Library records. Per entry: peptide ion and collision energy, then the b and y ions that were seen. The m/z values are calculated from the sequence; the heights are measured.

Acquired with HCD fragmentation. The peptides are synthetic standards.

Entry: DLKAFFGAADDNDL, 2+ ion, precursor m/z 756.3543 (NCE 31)
132.102 31 y1
229.118 31 b2
247.129 67 y2
357.213 25 b3
361.172 19 y3
390.208 3 b7²⁺
425.727 8 b8²⁺
428.250 100 b4
461.245 3 b9²⁺
476.199 6 y4
575.319 86 b5
591.226 8 y5
662.263 17 y6
690.807 6 b13²⁺
722.387 53 b6
779.409 28 b7
790.321 11 y8
850.446 53 b8
921.483 28 b9
937.390 14 y9
1036.510 22 b10
1151.537 17 b11
1265.580 11 b12
1283.590 11 y12
1380.607 17 b13

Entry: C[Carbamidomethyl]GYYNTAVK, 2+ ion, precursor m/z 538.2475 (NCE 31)
147.113 50 y1
218.059 73 b2
246.181 27 y2
317.218 14 y3
348.190 1 y6²⁺
381.123 52 b3
418.266 20 y4
429.721 5 y7²⁺
532.309 43 y5
544.186 4 b4
658.229 4 b5
695.372 100 y6
759.277 4 b6
830.314 4 b7
858.436 63 y7
915.457 57 y8

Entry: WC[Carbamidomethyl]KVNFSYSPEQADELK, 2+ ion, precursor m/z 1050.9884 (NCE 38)
147.113 53 y1
260.197 44 y2
347.117 98 b2
389.239 15 y3
475.212 15 b3
504.266 35 y4
574.281 47 b4
575.304 54 y5
688.324 10 b5
703.362 24 y6
832.405 4 y7
835.392 4 b6
929.457 100 y8
1016.490 42 y9
1172.519 2 b9
1179.553 17 y10
1266.585 22 y11
1413.653 9 y12
1527.696 11 y13

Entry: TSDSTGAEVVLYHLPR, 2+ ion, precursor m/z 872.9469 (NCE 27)
272.172 78 y2
385.256 43 y3
391.146 23 b4
522.315 45 y4
677.878 27 y12²⁺
685.378 75 y5
721.394 56 y13²⁺
749.295 29 b8
778.907 36 y14²⁺
798.462 86 y6
822.423 28 y15²⁺
848.363 24 b9
897.531 100 y7
996.599 78 y8
1125.641 82 y9
1196.679 35 y10
1253.700 99 y11
1354.748 25 y12
1360.638 22 b13
1473.722 35 b14

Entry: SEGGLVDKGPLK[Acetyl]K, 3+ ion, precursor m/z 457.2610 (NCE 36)
147.113 32 y1
217.082 56 b2
264.181 6 y4²⁺
274.103 3 b3
317.218 69 y2
331.125 3 b4
356.739 17 y6²⁺
414.253 22 y7²⁺
430.302 12 y3
463.787 27 y8²⁺
520.329 6 y9²⁺
527.355 38 y4
548.840 7 y10²⁺
577.351 29 y11²⁺
584.377 100 y5
641.872 1 y12²⁺
712.472 43 y6
827.499 77 y7
926.567 33 y8
1039.651 1 y9

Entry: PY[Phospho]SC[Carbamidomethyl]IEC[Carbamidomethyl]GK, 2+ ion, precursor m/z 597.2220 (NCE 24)
147.113 34 y1
204.134 51 y2
341.090 95 b2
364.165 98 y3
428.122 21 b3
493.208 51 y4
606.292 12 y5
701.236 51 b5
766.322 15 y6
830.279 65 b6
853.354 100 y7
990.310 15 b7
1047.331 18 b8
1096.384 39 y8